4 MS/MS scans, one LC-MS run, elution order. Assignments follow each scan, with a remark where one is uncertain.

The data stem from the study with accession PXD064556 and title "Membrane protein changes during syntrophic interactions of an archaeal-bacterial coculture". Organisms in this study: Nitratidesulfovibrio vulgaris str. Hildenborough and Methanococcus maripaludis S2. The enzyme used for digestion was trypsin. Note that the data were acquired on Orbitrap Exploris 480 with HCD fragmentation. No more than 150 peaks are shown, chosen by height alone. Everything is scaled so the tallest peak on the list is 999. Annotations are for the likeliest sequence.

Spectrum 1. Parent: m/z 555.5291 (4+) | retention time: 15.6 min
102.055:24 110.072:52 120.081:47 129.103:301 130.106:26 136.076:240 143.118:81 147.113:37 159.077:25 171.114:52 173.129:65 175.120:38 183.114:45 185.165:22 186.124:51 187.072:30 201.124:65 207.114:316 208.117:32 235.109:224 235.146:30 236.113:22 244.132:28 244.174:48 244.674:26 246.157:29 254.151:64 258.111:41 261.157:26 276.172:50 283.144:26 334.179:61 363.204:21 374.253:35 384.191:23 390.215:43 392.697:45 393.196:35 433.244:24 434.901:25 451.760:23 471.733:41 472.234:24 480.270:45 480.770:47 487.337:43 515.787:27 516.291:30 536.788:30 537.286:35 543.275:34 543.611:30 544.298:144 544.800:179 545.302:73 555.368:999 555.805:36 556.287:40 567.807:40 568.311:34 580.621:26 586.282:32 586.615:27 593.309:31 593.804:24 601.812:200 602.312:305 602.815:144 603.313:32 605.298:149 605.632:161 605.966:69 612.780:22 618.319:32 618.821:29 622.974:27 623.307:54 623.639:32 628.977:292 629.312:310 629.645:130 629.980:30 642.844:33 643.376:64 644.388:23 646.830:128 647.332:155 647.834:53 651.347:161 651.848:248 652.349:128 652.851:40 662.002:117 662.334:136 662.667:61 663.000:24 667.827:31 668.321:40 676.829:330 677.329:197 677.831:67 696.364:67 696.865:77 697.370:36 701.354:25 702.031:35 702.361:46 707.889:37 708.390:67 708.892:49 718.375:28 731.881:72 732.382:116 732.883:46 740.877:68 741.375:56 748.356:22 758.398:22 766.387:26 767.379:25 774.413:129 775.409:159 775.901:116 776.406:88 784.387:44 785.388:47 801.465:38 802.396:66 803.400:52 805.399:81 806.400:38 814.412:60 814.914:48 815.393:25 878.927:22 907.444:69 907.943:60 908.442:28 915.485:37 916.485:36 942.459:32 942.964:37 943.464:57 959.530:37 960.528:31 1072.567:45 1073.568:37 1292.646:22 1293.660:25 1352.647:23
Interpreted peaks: nothing assigned
Best hit: no confident match

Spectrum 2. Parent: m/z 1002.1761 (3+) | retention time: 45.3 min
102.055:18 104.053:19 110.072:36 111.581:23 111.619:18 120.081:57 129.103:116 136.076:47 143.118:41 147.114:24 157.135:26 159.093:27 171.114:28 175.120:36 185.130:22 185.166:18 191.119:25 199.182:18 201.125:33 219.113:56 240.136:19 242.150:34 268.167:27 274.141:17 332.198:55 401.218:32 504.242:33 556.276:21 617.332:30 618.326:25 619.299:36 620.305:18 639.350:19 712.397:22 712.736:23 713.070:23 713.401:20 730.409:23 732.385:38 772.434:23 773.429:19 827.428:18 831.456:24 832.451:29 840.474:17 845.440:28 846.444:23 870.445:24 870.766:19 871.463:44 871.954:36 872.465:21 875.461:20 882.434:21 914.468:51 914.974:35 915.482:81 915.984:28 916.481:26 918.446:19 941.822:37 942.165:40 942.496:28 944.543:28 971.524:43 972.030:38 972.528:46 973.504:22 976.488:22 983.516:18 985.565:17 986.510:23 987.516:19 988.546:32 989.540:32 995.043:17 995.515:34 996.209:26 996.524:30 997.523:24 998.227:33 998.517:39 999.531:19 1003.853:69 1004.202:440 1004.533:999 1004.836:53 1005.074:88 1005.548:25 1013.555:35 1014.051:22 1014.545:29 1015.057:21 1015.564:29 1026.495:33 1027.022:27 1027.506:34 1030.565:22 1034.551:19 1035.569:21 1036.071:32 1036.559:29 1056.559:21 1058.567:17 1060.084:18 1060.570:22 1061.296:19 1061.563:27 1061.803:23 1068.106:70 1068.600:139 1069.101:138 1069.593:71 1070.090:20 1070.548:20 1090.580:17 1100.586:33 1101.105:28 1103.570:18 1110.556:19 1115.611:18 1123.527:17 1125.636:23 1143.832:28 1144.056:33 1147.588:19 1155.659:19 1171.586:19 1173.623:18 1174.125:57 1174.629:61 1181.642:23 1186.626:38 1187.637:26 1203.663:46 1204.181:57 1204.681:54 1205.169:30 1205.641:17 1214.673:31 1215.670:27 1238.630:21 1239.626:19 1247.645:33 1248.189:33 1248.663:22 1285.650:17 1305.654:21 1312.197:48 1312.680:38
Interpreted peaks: nothing assigned
Best hit: none found

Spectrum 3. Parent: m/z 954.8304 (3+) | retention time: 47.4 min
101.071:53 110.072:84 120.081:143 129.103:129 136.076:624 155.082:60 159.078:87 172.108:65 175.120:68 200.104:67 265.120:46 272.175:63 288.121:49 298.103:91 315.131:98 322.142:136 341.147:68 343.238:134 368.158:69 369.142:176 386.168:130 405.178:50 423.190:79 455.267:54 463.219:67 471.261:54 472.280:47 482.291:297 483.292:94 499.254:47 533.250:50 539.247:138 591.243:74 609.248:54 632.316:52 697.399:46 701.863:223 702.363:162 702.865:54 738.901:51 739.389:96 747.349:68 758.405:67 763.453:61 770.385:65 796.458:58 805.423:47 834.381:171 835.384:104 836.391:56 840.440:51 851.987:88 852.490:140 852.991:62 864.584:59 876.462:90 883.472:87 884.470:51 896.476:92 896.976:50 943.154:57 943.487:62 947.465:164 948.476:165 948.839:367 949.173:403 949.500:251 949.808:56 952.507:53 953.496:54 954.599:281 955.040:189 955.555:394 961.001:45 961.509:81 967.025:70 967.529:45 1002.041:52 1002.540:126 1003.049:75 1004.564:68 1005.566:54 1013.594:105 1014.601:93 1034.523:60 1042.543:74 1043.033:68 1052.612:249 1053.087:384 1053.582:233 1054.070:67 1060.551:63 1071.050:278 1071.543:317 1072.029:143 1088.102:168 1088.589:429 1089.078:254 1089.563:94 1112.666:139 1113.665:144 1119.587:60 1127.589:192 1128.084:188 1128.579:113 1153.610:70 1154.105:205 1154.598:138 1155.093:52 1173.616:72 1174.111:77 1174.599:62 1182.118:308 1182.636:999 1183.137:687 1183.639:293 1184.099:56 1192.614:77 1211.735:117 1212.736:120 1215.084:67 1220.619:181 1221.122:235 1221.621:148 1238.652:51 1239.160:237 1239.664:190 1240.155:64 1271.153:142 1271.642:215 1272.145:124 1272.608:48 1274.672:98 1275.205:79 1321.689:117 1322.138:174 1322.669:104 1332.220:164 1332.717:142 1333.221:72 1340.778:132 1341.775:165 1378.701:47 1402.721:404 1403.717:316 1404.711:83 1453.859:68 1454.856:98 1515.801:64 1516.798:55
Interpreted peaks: nothing assigned
Best hit: unknown
A peptide near this m/z would explain some peaks: EGFKVTTAEDGLDGLEKLYSSEGVDLIISDVNM[+15.9949]PR [z=4] - y1 175.120, y4 533.250, y5 632.316, y6 747.349, y7 834.381, y8 947.465, y9 1060.551

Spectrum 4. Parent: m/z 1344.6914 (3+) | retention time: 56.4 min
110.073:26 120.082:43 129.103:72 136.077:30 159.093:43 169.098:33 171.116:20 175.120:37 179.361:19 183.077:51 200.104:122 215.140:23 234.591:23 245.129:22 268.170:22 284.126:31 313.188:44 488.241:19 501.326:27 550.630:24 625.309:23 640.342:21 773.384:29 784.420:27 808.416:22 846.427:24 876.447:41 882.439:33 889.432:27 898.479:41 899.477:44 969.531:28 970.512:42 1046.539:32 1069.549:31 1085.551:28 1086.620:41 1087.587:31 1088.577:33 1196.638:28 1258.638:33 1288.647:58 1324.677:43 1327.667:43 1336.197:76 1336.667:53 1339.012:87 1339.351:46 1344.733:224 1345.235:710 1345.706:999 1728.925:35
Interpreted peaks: nothing assigned
Best hit: unassigned